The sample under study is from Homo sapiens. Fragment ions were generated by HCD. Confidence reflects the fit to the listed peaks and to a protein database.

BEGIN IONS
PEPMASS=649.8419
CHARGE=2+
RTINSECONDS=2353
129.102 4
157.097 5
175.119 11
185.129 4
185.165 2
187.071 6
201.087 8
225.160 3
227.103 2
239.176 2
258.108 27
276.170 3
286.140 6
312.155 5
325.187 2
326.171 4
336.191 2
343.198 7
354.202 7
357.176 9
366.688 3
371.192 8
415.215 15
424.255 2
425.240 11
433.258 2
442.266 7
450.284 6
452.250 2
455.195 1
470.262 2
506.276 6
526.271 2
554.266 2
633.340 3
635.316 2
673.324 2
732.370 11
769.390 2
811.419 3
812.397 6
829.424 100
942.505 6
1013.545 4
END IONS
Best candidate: VGEALPPEMVTR
ID confidence: secure
Mods: none
Formula: C56H95N15O18S
Backbone bonds with an ion: 9 of 11
Protein match: MTOR-associated protein MEAK7 (MEAK7, Q6P9B6)
Precursor neutral mass: 1297.669 Da
Ion assignments: {"175.119": "y1", "276.170": "y2", "506.276": "y4", "635.316": "y5", "732.370": "y6", "366.688": "y6 2+", "829.424": "y7", "415.215": "y7 2+", "942.505": "y8", "1013.545": "y9", "157.097": "b2", "286.140": "b3", "357.176": "b4", "470.262": "b5", "811.419": "y7-H2O", "812.397": "y7-NH3", "452.250": "b5-H2O", "129.102": "a2", "442.266": "a5", "185.129": "int. AL", "187.071": "int. GE", "201.087": "int. EA", "227.103": "int. PE", "258.108": "int. GEA", "371.192": "int. GEAL", "455.195": "int. PPEM", "554.266": "int. PPEMV"}